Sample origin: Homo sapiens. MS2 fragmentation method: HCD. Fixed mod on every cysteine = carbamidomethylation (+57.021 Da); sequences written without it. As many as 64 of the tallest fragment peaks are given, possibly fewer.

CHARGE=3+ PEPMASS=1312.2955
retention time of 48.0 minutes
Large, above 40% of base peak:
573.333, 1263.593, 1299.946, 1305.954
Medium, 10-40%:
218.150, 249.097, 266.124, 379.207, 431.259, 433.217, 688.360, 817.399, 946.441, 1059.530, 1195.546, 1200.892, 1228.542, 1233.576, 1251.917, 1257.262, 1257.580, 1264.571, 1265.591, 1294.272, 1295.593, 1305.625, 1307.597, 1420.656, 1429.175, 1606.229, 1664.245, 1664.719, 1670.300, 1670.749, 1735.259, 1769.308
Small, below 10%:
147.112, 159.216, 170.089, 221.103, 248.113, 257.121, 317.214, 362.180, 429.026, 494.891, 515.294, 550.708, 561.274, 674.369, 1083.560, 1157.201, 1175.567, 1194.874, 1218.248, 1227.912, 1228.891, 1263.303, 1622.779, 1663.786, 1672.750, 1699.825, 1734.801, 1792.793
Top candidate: M(+15.99)MKNKQDSLQEYLERQHLAQLCDIEEDAANVAK (0.60); else MM(+15.99)KNKQDSLQEYLERQHLAQLCDIEEDAANVAK (0.25)
Localization is not certain.
Peak identities, taking the likeliest candidate: 147.112 y1, 218.150 y2, 317.214 y3, 431.259 y4, 573.333 y6, 688.360 y7, 817.399 y8, 946.441 y9, 1059.530 y10, 1672.750 b27-H2O²⁺